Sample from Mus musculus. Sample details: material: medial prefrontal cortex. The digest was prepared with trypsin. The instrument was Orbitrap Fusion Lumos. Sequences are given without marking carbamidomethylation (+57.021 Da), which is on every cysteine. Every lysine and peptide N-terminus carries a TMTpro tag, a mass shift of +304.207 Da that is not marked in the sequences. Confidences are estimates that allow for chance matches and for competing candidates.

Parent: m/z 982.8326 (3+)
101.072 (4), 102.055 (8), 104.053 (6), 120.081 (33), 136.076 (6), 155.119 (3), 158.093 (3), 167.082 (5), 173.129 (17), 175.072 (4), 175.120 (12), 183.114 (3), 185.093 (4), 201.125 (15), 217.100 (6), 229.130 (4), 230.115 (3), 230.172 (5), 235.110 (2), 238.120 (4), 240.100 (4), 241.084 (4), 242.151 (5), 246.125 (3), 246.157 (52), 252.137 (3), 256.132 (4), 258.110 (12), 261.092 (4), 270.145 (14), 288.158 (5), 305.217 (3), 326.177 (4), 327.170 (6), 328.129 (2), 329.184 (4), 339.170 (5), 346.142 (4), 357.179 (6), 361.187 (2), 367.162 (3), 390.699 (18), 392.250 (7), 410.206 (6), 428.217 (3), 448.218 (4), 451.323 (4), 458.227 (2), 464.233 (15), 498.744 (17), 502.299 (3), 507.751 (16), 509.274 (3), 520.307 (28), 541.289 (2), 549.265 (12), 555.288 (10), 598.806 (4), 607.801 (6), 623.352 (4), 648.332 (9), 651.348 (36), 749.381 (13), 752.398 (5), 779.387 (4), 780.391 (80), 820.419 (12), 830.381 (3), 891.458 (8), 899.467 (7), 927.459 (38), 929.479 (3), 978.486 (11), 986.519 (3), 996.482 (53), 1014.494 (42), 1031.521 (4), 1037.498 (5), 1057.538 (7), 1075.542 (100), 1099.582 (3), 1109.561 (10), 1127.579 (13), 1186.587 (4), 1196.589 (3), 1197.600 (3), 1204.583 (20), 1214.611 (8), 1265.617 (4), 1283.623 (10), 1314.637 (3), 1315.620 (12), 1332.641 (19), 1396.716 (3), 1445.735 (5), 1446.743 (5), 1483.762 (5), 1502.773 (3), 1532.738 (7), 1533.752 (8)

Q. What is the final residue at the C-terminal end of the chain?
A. The residue is arginine (R).

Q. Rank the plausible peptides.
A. SQMEFSISSLSIQEPSAATVTSDAR
Chance of being right: 99%

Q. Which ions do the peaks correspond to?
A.
m/z 175.120: y1
m/z 246.157: y2
m/z 361.187: y3
m/z 448.218: y4
m/z 549.265: y5
m/z 648.332: y6
m/z 749.381: y7
m/z 820.419: y8
m/z 891.458: y9
m/z 978.486: y10
m/z 1075.542: y11
m/z 1204.583: y12
m/z 1332.641: y13
m/z 1445.735: y14
m/z 392.250: b1
m/z 520.307: b2
m/z 651.348: b3
m/z 780.391: b4
m/z 927.459: b5
m/z 1014.494: b6
m/z 1127.579: b7
m/z 1214.611: b8
m/z 158.093: y1-NH3
m/z 229.130: y2-NH3
m/z 1057.538: y11-H2O
m/z 1186.587: y12-H2O
m/z 1314.637: y13-H2O
m/z 1315.620: y13-NH3
m/z 502.299: b2-H2O
m/z 996.482: b6-H2O
m/z 1109.561: b7-H2O
m/z 1196.589: b8-H2O
m/z 1283.623: b9-H2O
m/z 1396.716: b10-H2O
m/z 1483.762: b11-H2O
m/z 623.352: a3
m/z 752.398: a4
m/z 899.467: a5
m/z 1099.582: a7
m/z 167.082: int(PS-H2O)
m/z 173.129: int(SI-CO)
m/z 175.072: int(SS)
m/z 183.114: int(SI-H2O)
m/z 185.093: int(PS)
m/z 201.125: int(SI)
m/z 217.100: int(FS-H2O)
m/z 230.115: int(SAA)
m/z 235.110: int(FS)
m/z 238.120: int(PSA-H2O)
m/z 240.100: int(QE-H2O)
m/z 242.151: int(IQ)
m/z 256.132: int(PSA)
m/z 258.110: int(QE)
m/z 261.092: int(ME)
m/z 270.145: int(SIS-H2O)
m/z 288.158: int(SIS)
m/z 327.170: int(PSAA)
m/z 329.184: int(SIQ)
m/z 428.217: int(PSAAT)
m/z 458.227: int(SIQE)
m/z 101.072: imm(Q)
m/z 102.055: imm(E)
m/z 104.053: imm(M)
m/z 120.081: imm(F)
m/z 305.217: intact tag
m/z 1197.600: b8-H2O isotope
m/z 1446.743: y14 isotope

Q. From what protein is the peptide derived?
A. Uncharacterized protein C1orf198 homolog (Q8C3W1), residues 130 to 154.

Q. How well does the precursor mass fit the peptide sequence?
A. The error is +5.0 ppm, given a calculated m/z of 982.8277.

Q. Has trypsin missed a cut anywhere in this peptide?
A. None.